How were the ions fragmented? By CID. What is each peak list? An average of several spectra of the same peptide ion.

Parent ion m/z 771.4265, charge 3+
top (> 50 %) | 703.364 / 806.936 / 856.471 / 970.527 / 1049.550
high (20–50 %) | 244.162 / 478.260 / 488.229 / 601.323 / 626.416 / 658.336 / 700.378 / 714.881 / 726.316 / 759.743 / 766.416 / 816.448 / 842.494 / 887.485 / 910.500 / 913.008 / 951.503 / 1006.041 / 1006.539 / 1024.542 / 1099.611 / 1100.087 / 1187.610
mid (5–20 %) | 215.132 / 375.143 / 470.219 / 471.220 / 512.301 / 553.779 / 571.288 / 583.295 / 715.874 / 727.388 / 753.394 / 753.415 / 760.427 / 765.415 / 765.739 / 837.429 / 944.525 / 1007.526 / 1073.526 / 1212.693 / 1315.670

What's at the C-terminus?
Lysine, written K.

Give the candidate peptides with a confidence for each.
LTSADLVALLQYHALPQYAPK [almost certain, 99%]

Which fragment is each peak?
mz,ion
215.132,b2
244.162,y2
375.143,int(TSAD)
470.219,b5-H2O
478.260,y4
488.229,b5
583.295,b6-H2O
601.323,b6
658.336,y11(2+)
700.378,b7
703.364,y6
714.881,y12(2+)
753.415,b8-H2O
765.415,precursor-H2O(3+)
765.739,precursor-NH3(3+)
806.936,y14(2+)
816.448,y7
856.471,y15(2+)
887.485,y8
913.008,y16(2+)
970.527,y17(2+)
1006.041,y18(2+)
1006.539,y18(2+) iso1
1007.526,y9-NH3
1024.542,y9
1049.550,y19(2+)
1100.087,y20(2+)
1187.610,y10
1315.670,y11

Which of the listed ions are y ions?
y2, y4, y6, y7, y8, y9, y10, y11, y12, y14, y15, y16, y17, y18, y19 and y20.

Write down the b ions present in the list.
b2, b5, b6 and b7.

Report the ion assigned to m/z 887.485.
The annotation at m/z 887.485 is y8, which stands for the last 8 residues (ALPQYAPK), charge 1+.